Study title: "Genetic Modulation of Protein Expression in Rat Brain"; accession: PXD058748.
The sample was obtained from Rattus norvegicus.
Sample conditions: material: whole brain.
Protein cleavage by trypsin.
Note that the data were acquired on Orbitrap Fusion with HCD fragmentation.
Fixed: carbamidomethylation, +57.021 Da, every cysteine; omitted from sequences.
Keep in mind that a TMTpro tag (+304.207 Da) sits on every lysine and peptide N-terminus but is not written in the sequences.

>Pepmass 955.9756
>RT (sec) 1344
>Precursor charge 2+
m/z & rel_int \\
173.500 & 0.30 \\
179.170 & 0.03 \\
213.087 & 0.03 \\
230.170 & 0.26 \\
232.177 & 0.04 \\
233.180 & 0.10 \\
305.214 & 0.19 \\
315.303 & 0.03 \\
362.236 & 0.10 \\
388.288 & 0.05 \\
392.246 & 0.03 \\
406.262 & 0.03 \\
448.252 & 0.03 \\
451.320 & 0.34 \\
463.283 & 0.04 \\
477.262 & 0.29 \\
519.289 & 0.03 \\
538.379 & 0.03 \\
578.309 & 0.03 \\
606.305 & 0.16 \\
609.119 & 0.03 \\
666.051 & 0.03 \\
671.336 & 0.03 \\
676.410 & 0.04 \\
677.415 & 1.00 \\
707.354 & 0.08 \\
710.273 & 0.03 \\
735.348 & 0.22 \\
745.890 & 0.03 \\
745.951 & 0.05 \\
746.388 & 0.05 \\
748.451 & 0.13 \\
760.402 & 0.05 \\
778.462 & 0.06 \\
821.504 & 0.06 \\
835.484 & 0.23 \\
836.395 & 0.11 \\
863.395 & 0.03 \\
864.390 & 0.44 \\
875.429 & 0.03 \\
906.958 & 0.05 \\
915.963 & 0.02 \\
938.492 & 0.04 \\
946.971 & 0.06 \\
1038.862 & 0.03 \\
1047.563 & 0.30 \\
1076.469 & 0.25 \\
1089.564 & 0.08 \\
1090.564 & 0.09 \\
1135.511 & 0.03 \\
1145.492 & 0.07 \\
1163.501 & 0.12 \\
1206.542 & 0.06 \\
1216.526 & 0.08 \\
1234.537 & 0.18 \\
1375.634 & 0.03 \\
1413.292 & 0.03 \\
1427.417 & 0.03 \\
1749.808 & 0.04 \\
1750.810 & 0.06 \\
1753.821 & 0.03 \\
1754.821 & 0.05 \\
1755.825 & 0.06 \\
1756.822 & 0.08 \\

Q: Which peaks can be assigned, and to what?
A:
451.32 → y1 +K
677.42 → y3 +PE
748.45 → y4 +A
835.48 → y5 +S
1047.56 → y7 +PD
362.24 → b1 +G
477.26 → b2 +D
606.31 → b3 +E
735.35 → b4 +E
864.39 → b5 +E
1076.47 → b7 +PD
1163.50 → b8 +S
1234.54 → b9 +A
1145.49 → b8-18
1216.53 → b9-18
578.31 → a3
707.35 → a4
836.40 → a5
1135.51 → a8
1206.54 → a9
946.97 → parent-18^2
213.09 → internal PD
305.21 → intact tag

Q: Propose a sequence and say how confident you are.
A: GDEEEPDSAPEK (0.99)

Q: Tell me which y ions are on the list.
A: y1, y3, y4, y5 and y7.

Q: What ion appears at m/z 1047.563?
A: Ion: y7. m/z: 1047.563. Corresponds to the last 7 residues (PDSAPEK), charge 1+.

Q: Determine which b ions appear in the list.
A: b1, b2, b3, b4, b5, b7, b8 and b9.

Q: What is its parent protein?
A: PRKC apoptosis WT1 regulator protein (Pawr, Q62627), residues 117 to 128.